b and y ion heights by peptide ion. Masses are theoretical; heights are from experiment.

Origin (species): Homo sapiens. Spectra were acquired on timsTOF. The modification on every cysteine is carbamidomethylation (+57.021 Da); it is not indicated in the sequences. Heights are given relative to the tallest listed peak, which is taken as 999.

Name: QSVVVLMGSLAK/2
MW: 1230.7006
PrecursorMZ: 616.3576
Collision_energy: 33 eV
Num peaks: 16
218.150 216 y2
315.166 711 b3
331.234 423 y3
414.235 274 b4
418.266 320 y4
475.287 927 y5
606.328 630 y6
626.387 257 b6
719.412 999 y7
757.428 270 b7
818.480 490 y8
901.481 292 b9
917.549 396 y9
1016.617 585 y10
1085.602 432 b11
1103.649 162 y11

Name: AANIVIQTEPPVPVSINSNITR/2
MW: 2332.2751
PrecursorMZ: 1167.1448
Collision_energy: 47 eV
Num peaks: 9
469.277 742 b5
582.361 633 b6
710.420 594 b7
811.467 999 b8
904.485 544 y8
940.510 821 b9
1100.606 930 y10
1233.684 386 b12
1393.780 386 y13

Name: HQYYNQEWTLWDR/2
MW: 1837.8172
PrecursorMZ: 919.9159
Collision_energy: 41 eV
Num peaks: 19
266.125 999 b2
290.146 398 y2
429.188 983 b3
476.225 503 y3
589.309 422 y4
592.251 869 b4
690.357 357 y5
706.294 252 b5
834.353 625 b6
876.436 877 y6
963.396 617 b7
1005.479 430 y7
1133.537 260 y8
1149.475 658 b8
1247.580 252 y9
1250.522 820 b9
1363.607 317 b10
1410.644 300 y10
1573.707 601 y11

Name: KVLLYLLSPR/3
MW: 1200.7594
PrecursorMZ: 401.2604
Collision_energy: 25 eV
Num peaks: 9
272.172 492 y2
341.255 595 b3
359.204 999 y3
454.339 470 b4
472.288 632 y4
585.372 536 y5
617.402 309 b5
748.435 602 y6
843.570 301 b7

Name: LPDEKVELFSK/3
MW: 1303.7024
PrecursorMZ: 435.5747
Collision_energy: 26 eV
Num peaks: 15
234.145 234 y2
326.171 578 b3
381.213 448 y3
425.755 479 y7(2+)
455.214 510 b4
494.297 349 y4
547.790 432 y9(2+)
596.316 999 y10(2+)
623.340 297 y5
722.408 198 y6
811.420 270 b7
850.503 375 y7
924.504 349 b8
979.546 224 y8
1094.573 182 y9